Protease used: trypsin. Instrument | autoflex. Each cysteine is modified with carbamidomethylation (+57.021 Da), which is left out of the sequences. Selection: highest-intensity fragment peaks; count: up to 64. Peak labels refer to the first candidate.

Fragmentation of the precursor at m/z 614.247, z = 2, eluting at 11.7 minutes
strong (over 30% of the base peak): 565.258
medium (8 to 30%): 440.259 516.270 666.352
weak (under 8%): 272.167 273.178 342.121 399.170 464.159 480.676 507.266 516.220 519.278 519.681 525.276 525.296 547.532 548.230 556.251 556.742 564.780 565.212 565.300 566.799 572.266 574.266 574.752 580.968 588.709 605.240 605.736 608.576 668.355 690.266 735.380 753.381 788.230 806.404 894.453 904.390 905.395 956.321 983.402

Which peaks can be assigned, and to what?
mz,ion
272.167,y2 +PR
440.259,y4 +PA
666.352,y6 +PE
904.390,y8 +AS(ph)
788.230,b6
956.321,b8 +PA
735.380,y7-H3PO4
806.404,y8-H3PO4
464.159,b4-H3PO4
565.258,prec-H3PO4++
605.240,prec-H2O++
605.736,prec-NH3++

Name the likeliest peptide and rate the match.
RS(ph)AS(ph)PEPAPR
Confidence in the match: 99%

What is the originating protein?
Rho guanine nucleotide exchange factor 15 (ARHGEF15, O94989), residues 106 to 115.

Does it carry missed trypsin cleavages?
Cleavage did not occur after R1; the total is 1.

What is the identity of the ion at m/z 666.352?
m/z 666.352 is assigned as y6, that is, the last 6 residues (PEPAPR), charge 1+.

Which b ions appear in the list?
b6 and b8.